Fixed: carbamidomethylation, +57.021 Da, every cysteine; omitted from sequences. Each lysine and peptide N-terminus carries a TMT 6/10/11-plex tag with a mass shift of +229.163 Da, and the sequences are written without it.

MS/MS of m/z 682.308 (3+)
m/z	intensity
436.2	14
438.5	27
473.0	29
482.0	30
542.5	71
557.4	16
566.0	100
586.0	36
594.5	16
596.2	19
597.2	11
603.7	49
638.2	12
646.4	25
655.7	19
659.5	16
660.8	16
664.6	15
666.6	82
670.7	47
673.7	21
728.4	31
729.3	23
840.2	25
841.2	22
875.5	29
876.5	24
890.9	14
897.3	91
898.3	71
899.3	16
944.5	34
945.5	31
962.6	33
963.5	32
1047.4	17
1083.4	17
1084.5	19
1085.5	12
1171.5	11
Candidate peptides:
1) LDVGNFSWGS[+27.9949]ECCTR	0.90
Formula: C83[13C]4H130N23[15N]O29S2
Intensity explained: 52%
Cleavages seen: 9 of 14
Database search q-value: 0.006
Protein match: Small ribosomal subunit protein eS8 (RPS8, P62241)
Neutral mass: 2043.902 Da
Explained peaks:
y3 436.2
b7-H2O^2+ 473.0
b7^2+ 482.0
y8^2+ 542.5
b3 557.4
b8-H2O^2+ 566.0
y9^2+ 586.0
b9-H2O^2+ 594.5
y4 596.2
b9^2+ 603.7
y10^2+ 659.5
b10^2+ 660.8
b5 728.4
y6 840.2
b6 875.5
y7 897.3
b7 962.6
y8 1083.4

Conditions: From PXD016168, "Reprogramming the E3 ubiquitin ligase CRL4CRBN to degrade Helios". The biological material was derived from Homo sapiens. Sample conditions: run type: fraction series; strain: Jurkat; material: cells; health: T-cell acute lymphoblastic leukemia cell line; time: 4 hours; tmt channels: vehicle (DMSO) x3, ALV1 1 µM, ALV2 1 µM; fraction: 5. Enzyme used for proteolysis: trypsin. Data were collected with CID fragmentation on Orbitrap Fusion Lumos. Expect fragment mass errors of up to 0.5 m/z.